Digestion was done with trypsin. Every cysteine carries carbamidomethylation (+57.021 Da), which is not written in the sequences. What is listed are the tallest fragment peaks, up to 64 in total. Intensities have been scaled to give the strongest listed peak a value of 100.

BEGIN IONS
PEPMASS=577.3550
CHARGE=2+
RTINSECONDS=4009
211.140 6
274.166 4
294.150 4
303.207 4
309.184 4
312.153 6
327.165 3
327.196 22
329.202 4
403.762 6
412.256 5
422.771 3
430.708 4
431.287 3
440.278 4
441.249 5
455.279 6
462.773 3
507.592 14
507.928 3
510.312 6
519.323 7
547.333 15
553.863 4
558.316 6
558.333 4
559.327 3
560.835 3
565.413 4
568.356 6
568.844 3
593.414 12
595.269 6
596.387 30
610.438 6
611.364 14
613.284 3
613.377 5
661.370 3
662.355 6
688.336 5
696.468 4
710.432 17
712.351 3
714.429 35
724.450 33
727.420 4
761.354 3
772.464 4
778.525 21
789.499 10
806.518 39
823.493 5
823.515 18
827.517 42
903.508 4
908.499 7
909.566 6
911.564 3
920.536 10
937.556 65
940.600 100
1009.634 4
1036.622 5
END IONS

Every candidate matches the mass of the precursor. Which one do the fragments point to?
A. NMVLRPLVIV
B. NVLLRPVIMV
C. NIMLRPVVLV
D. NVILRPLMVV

NVILRPLMVV, choice D. Matching the b and y ions to the spectrum gives 2 for A, 6 for B, 1 for C and 9 for D.

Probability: 99%
Peak labels: 558.333 y5; 714.429 y6; 827.517 y7; 940.600 y8; 327.196 b3; 440.278 b4; 596.387 b5; 806.518 b7; 403.762 b7(2+); 937.556 b8; 1036.622 b9; 309.184 b3-18; 789.499 b7-17; 920.536 b8-17; 510.312 b9-17(2+); 778.525 a7; 909.566 a8; 568.356 precursor-18(2+); 568.844 precursor-17(2+); 441.249 PLMV internal